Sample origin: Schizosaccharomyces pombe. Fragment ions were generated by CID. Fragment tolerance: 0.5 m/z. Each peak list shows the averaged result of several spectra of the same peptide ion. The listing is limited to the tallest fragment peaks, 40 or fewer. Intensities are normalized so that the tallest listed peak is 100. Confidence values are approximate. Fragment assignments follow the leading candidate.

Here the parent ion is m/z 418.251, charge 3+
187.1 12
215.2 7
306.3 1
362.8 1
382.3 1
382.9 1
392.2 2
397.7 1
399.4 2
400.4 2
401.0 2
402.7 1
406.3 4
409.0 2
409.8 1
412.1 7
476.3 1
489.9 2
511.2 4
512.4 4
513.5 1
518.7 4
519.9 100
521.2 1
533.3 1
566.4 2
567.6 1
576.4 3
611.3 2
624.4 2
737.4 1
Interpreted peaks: 611.3 -> y5; 519.9 -> y9++; 576.4 -> y10++; 215.2 -> b2; 187.1 -> a2
Possible identities:
  TLSNLLVSHIR, 0.99
Modified residues: none
Elemental formula: C55H97N17O16
Share of listed intensity explained: 70%
Cleavages seen: 3 of 10
Residues the ladder does not order: S3-L6, V7-R11